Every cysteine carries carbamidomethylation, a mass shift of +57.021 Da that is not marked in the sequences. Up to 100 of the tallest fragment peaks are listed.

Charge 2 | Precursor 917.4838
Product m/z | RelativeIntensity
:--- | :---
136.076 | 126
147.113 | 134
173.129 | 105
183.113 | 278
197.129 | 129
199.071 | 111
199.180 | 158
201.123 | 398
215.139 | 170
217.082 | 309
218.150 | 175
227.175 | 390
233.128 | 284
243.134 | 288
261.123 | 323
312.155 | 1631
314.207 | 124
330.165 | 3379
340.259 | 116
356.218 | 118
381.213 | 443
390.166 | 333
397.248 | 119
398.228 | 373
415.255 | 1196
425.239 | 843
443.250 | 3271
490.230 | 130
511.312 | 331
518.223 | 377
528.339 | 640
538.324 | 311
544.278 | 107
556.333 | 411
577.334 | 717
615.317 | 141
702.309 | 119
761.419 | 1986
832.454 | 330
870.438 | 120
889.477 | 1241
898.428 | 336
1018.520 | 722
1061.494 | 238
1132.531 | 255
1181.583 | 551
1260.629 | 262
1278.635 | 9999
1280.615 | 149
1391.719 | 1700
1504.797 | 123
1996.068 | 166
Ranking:
1) LSEILPYEGAPSPVYAK - near certain
Theoretical neutral mass: 1832.9560 Da
Mass error: -1.6 ppm
Bond coverage: 13 of 16
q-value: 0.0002
Measured neutral mass: 1832.953 Da
Residues whose order the peaks leave open: L1-S2, P11-S12, P13-V14
Peaks accounted for: 136.076 = immonium Y, 147.113 = y(1), 173.129 = a(2), 183.113 = b(2)-H2O, 197.129 = internal PV, 199.071 = internal SE-H2O, 199.180 = internal IL-CO, 201.123 = b(2), 215.139 = internal EI-CO, 217.082 = internal SE, 218.150 = y(2), 227.175 = internal IL, 233.128 = internal PY-CO, 243.134 = internal EI, 261.123 = internal PY, 312.155 = b(3)-H2O, 330.165 = b(3), 356.218 = internal EIL, 381.213 = y(3), 390.166 = internal PYE, 415.255 = a(4), 425.239 = b(4)-H2O, 443.250 = b(4), 518.223 = internal PYEGA, 528.339 = a(5), 538.324 = b(5)-H2O, 544.278 = internal PSPVY, 556.333 = b(5), 577.334 = y(5), 615.317 = internal PSPVYA, 761.419 = y(7), 832.454 = y(8), 889.477 = y(9), 1018.520 = y(10), 1181.583 = y(11), 1260.629 = y(12)-H2O, 1278.635 = y(12), 1391.719 = y(13), 1504.797 = y(14)

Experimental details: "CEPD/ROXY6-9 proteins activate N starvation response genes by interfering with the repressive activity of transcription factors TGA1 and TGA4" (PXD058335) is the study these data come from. The sample was prepared from Arabidopsis thaliana. Experimental condition: strain: Col-0; material: root; treatment: biotin 150 µM, 1 h; extract: streptavidin pull-down of biotinylated proteins. Digestion of the proteins employed trypsin. MS instrument: Q Exactive HF. Fragment peaks have been charge-reduced to 1+ wherever their charge could be determined.